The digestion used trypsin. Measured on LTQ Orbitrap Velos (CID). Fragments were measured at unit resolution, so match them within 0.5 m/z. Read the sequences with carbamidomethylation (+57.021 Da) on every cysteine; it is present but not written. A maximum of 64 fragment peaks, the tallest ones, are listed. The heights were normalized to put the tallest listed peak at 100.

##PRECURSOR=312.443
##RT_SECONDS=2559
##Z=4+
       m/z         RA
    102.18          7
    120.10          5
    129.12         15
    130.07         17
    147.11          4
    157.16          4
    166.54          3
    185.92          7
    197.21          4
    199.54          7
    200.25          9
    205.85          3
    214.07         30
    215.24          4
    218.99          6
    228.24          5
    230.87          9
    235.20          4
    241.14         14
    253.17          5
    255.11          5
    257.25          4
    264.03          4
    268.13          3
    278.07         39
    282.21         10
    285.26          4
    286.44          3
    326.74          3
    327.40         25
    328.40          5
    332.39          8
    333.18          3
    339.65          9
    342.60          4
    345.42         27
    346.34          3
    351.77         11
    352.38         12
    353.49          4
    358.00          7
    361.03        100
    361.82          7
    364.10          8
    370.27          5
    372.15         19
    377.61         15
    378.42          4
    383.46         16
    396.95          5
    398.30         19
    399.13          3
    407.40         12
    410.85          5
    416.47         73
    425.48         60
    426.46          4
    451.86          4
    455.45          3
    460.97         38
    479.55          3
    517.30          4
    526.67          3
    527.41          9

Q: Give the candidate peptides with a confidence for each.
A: VNLAELFKGKK 99%

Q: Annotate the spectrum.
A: y3 at 332.39, y4++ at 230.87, y6++ at 361.03, y6+++ at 241.14, y7++ at 425.48, y8++ at 460.97, y10+++ at 383.46, b3 at 327.40, b4 at 398.30, b5 at 527.41, y7-H2O++ at 416.47, immonium F at 120.10, b4 isotope at 399.13

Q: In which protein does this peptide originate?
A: Peroxiredoxin-5 (PRDX5, A0A8D0VPF4), residues 32 to 42 (other genes whose proteins hold it: 1).

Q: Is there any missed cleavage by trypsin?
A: Missed after K8 and K10; count 2.